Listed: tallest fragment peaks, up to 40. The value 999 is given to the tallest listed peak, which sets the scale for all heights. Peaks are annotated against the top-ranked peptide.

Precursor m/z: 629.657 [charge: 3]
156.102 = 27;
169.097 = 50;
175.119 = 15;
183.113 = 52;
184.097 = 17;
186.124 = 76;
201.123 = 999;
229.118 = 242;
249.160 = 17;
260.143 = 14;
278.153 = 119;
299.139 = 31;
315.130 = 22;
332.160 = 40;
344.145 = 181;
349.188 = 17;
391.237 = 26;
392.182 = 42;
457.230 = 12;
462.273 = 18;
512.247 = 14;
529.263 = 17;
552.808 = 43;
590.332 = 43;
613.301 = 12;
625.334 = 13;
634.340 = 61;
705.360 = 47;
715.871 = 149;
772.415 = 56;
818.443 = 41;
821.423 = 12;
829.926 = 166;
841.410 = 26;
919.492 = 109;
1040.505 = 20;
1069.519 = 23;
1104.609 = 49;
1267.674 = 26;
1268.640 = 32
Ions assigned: 201.123 = a2; 229.118 = b2; 260.143 = y2-H2O; 278.153 = y2; 315.130 = int DQA; 344.145 = b3; 349.188 = int YK(cam); 391.237 = y3; 392.182 = int DIY; 457.230 = b4; 462.273 = y4; 512.247 = int YYK(cam); 552.808 = y9 2+; 590.332 = y5; 613.301 = int YYK(cam)T; 625.334 = y10-H2O 2+; 634.340 = y10 2+; 705.360 = y6; 715.871 = y11 2+; 772.415 = y12 2+; 818.443 = y7; 829.926 = y13 2+; 919.492 = y8; 1069.519 = b8; 1104.609 = y9; 1267.674 = y10
Proposed peptides: {"DLDIYYK(cam)TLDQAIMK": "90%"}
Bonds covered: 12 of 14 | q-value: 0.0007 | Taxon: Homo sapiens | Measured neutral mass: 1885.949 Da | Stretches of unproven order: D1-L2, M14-K15

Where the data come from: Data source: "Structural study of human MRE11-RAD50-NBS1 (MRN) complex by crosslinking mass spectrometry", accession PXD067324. In terms of species, the sample is from Homo sapiens. Experimental condition: material: purified recombinant MRN complex with ATM and DNA; strain: Expi293F (expression host); treatment: BS3 crosslinking with 80 bp dsDNA, ATP and ATM; extract: in-gel trypsin digest. Enzyme: trypsin. Spectra were acquired on Orbitrap Exploris 480. These are deconvoluted peaks, so an ion of higher charge, the precursor included, can appear at its 1+ m/z.